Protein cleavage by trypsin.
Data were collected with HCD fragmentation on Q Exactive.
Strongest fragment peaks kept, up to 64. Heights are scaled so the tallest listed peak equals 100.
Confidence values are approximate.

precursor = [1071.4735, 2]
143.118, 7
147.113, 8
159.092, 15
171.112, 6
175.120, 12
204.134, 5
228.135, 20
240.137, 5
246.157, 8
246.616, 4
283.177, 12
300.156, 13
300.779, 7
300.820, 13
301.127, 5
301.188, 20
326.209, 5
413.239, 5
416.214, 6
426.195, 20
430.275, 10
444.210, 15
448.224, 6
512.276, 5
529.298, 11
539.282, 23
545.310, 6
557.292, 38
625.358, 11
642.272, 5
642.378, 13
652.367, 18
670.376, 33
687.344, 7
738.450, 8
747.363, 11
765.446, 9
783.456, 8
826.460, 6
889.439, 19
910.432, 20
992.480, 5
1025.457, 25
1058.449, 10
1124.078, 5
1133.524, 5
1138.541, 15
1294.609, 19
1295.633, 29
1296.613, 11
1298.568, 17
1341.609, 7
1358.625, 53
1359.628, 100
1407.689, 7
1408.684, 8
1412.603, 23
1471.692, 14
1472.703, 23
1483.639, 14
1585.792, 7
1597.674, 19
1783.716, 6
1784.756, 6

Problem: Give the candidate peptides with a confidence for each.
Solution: {"GIGMWNANC[Carbamidomethyl]LDYSDDALAR": "99%"}

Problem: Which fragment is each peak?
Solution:
- a2, 143.118
- W immonium, 159.092
- b2, 171.112
- y1, 175.120
- b3, 228.135
- y2, 246.157
- internal-DAL, 300.156
- y4, 430.275
- y5, 545.310
- b6-NH3, 642.272
- y7, 747.363
- y8, 910.432
- y9, 1025.457
- y10, 1138.541
- y11, 1298.568
- y12, 1412.603
- y13, 1483.639
- y14, 1597.674
- b16, 1783.716
Probably mixed in: SGLGELILPENEPGSSIM[Oxidation]PGK [z=2] - y1 147.113, y2 204.134, y3 301.188, b5 444.210, y4 448.224, b6 557.292, b7 670.376, y13 1358.625